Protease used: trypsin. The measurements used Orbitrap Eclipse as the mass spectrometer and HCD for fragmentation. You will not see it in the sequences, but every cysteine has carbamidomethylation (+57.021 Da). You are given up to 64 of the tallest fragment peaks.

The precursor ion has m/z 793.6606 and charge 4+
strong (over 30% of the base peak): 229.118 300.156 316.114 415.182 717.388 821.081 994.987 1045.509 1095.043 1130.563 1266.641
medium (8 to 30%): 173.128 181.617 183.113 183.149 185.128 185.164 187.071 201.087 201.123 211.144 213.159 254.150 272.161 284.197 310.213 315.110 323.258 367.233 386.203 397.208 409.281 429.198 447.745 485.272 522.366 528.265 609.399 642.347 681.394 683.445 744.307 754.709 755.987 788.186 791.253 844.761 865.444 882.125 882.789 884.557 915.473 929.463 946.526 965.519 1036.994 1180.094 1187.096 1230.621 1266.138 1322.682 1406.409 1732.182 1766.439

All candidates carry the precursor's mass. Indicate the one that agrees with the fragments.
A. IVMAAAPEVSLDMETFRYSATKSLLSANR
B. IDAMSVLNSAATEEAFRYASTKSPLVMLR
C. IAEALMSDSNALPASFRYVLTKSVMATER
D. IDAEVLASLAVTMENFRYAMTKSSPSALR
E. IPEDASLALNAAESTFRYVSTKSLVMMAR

D fits best.

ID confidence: 99%
What each peak is: 1045.509 [y18++], 1130.563 [y20++], 1266.641 [y23++ iso1], 229.118 [b2], 1095.043 [y19++], 300.156 [b3], 316.114 [DAE internal], 415.182 [DAEV internal], 994.987 [y17++], 717.388 [y7], 201.087 [AE internal], 1266.138 [y23++], 201.123 [a2], 929.463 [y16++], 272.161 [a3], 429.198 [b4], 1230.621 [y22++], 1187.096 [y21++], 528.265 [b5], 882.125 [y24+++], 185.128 [LA internal], 1322.682 [y24++], 187.071 [DA internal], 284.197 [VLA internal], 1036.994 [y18-NH3++], 185.164 [VL-CO internal], 213.159 [VL internal], 946.526 [y9]